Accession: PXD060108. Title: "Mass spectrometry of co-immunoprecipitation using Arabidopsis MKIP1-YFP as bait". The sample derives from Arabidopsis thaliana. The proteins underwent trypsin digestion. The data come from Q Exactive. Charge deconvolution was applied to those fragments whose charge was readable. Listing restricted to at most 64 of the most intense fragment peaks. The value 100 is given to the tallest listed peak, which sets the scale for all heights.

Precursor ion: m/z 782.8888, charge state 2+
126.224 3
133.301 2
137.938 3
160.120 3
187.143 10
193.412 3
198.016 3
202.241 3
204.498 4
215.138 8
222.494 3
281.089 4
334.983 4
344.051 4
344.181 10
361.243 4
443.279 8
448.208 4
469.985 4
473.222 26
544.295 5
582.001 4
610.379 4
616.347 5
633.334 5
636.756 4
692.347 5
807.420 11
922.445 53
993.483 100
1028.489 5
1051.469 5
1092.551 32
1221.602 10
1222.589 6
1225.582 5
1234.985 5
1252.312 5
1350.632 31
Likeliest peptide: TLEEVADNSSSAITK (secure)
Modifications: none | Molecular formula: C64H109N17O28 | Cleavages seen: 7 of 14 | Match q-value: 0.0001 | Precursor neutral mass: 1563.763 Da | Stretches of unproven order: T1-L2, N8-A12, I13-K15
Fragment assignments: 187.143 is a2, 215.138 is b2, 344.181 is b3, 361.243 is y3, 473.222 is b4, 807.420 is y8, 922.445 is y9, 993.483 is y10, 1092.551 is y11, 1221.602 is y12, 1350.632 is y13